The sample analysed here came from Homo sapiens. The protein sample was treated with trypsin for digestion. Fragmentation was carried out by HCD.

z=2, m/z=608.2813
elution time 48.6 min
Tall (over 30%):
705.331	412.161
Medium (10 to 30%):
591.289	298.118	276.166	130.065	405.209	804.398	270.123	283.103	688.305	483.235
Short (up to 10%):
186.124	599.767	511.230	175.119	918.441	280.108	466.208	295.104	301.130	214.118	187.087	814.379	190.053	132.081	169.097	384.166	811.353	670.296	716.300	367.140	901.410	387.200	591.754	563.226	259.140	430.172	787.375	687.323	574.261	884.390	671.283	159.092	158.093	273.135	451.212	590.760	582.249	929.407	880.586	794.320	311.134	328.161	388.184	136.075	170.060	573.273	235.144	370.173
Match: [Gln->pyro-Glu]-QWNVNWETR [99%]
Mods: cyclisation to pyroglutamate on the N-terminus
Monoisotopic mass: 1214.5469 Da
Mass error: +1.0 ppm
Explained intensity: 82%
Bond coverage: 7 of 8
Precursor neutral mass: 1214.548 Da
Residues the ladder does not order: Q1-W2
Peaks accounted for:
705.331	y5
412.161	b3
591.289	y4
298.118	b2
276.166	y2
405.209	y3
804.398	y6
270.123	a2
688.305	y5-NH3
483.235	a4
186.124	NV-CO internal
599.767	p-NH3 2+
511.230	b4
175.119	y1
918.441	y7
280.108	b2-H2O
301.130	WN internal
214.118	NV internal
384.166	a3
811.353	b6
901.410	y7-NH3
387.200	y3-H2O
259.140	y2-NH3
430.172	NWE internal
787.375	y6-NH3
687.323	y5-H2O
574.261	y4-NH3
159.092	imm(W)
158.093	y1-NH3
273.135	WN-CO internal
451.212	y7-NH3 2+
794.320	b6-NH3
328.161	NVN internal
388.184	y3-NH3
573.273	y4-H2O